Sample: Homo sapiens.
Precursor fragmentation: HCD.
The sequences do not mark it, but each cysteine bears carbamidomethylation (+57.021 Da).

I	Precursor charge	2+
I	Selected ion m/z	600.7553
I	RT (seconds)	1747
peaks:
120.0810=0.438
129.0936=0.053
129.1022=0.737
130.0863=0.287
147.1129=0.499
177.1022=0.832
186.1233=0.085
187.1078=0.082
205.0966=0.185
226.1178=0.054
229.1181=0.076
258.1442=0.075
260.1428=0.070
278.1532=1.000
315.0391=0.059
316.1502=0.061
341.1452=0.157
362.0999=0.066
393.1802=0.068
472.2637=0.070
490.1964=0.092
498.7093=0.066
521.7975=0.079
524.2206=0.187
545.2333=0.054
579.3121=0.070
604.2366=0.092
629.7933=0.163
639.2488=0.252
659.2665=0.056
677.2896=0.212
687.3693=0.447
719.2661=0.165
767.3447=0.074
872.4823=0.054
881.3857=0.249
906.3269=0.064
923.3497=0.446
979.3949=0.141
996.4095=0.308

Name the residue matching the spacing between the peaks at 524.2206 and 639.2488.
The spacing of 115.0282 matches aspartate (D), whose residue mass is 115.0269.

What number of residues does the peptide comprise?
Number of residues: 10.

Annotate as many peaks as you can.
147.1129 [y1], 278.1532 [y2], 393.1802 [y3], 524.2206 [y4], 639.2488 [y5], 767.3447 [y6], 881.3857 [y7], 996.4095 [y8], 498.7093 [y8(2+)], 205.0966 [b2], 677.2896 [b6], 923.3497 [b8], 129.1022 [y1-18], 130.0863 [y1-17], 260.1428 [y2-18], 979.3949 [y8-17], 490.1964 [y8-17(2+)], 545.2333 [b5-17], 906.3269 [b8-17], 177.1022 [a2], 362.0999 [DMD internal], 120.0810 [immonium F]

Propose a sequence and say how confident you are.
  GFDNKDMDMK (99%)

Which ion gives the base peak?
m/z 278.1532 is identified as y2, representing the last 2 residues (MK), charge 1+.

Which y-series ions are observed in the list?
y1, y2, y3, y4, y5, y6, y7 and y8.